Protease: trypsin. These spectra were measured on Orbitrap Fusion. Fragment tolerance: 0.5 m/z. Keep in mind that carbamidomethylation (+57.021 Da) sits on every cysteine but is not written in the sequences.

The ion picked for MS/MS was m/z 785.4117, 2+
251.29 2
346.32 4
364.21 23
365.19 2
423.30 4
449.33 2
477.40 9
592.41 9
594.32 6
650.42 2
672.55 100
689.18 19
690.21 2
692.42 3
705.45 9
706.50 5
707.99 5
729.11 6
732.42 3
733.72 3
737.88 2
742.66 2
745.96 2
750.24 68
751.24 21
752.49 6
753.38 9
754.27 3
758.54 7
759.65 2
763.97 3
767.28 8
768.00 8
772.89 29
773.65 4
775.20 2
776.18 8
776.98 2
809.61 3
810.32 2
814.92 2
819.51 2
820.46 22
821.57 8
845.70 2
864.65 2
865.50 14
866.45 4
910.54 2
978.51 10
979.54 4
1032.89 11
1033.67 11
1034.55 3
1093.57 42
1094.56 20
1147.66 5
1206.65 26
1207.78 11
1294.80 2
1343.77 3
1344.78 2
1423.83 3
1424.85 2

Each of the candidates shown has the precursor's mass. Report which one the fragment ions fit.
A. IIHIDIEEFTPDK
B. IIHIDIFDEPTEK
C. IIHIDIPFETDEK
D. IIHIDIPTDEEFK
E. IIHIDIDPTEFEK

Answer: E, IIHIDIDPTEFEK. Ion matches (b and y): 12 for A, 13 for B, 14 for C, 15 for D and 17 for E.

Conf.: very high, 99%
Ion assignments:
y3+ 423.30
y6+ 750.24
y7+ 865.50
y8+ 978.51
y9+ 1093.57
y10+ 1206.65
y11+ 1343.77
y11++ 672.55
y12++ 729.11
b3+ 364.21
b4+ 477.40
b5+ 592.41
b6+ 705.45
b7+ 820.46
b10+ 1147.66
b11+ 1294.80
b12+ 1423.83
y6-H2O+ 732.42
b3-H2O+ 346.32
a4+ 449.33
b3+ isotope 365.19
b6+ isotope 706.50
y6+ isotope 751.24
b7+ isotope 821.57
y7+ isotope 866.45
y8+ isotope 979.54
y9+ isotope 1094.56
y10+ isotope 1207.78
y11+ isotope 1344.78
b12+ isotope 1424.85